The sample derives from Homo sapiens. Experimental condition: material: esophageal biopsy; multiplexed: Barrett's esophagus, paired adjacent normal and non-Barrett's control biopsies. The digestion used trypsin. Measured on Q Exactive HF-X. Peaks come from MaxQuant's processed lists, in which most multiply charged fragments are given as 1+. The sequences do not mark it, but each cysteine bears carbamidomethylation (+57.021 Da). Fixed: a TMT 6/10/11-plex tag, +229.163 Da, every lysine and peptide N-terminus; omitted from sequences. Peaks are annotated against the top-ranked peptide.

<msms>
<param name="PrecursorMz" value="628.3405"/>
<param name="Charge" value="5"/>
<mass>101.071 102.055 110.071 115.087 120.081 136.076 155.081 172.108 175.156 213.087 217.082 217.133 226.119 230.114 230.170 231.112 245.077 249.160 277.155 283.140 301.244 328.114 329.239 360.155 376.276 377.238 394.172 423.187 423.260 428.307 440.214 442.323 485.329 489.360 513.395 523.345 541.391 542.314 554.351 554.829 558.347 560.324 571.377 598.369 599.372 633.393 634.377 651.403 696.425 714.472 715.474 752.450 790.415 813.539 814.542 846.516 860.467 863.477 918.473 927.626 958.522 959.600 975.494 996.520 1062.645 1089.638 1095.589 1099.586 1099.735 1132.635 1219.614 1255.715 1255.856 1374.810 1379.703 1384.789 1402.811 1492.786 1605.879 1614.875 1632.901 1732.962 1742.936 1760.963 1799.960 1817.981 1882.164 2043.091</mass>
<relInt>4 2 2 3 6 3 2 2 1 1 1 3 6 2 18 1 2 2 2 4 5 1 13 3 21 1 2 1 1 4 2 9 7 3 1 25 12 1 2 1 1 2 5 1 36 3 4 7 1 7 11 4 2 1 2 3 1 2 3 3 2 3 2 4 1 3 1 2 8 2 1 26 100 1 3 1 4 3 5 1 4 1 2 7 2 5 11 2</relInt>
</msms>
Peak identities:
| m/z | ion |
|---|---|
| 101.071 | Q immonium |
| 102.055 | E immonium |
| 120.081 | F immonium |
| 230.170 | tag ion |
| 283.140 | QGP internal |
| 301.244 | a1 |
| 329.239 | b1 |
| 360.155 | PFD internal |
| 376.276 | y1 |
| 428.307 | b2 |
| 440.214 | PQVD internal |
| 485.329 | b3 |
| 523.345 | y2 |
| 542.314 | DSK-18 internal |
| 560.324 | DSK internal |
| 571.377 | a4 |
| 599.372 | b4 |
| 633.393 | y3-18 |
| 634.377 | y3-17 |
| 651.403 | y3 |
| 696.425 | b5 |
| 752.450 | y4 |
| 863.477 | y5-18 |
| 958.522 | b7 |
| 996.520 | y6 |
| 1095.589 | y7 |
| 1374.810 | a9 |
| 1384.789 | b9-18 |
| 1402.811 | b9 |
| 1632.901 | b11 |
| 1732.962 | a12 |
| 1742.936 | b12-18 |
| 1760.963 | b12 |
| 1799.960 | b13-18 |
| 1817.981 | b13 |
| 2043.091 | b15 |
Candidate: VVGNPFDSKTEQGPQVDETQFK (99%)
Mods: only the fixed ones
Precursor mass error: +0.4 ppm
Intensity explained: 44%
Backbone bonds with an ion: 16 of 21
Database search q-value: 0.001
Protein: Aldehyde dehydrogenase, mitochondrial (ALDH2, P05091)
Protein positions: 347-368
Protein's organism: Homo sapiens
Residues whose order the peaks leave open: F6-D7, S8-K9, T10-E11, P14-Q15, D17-E18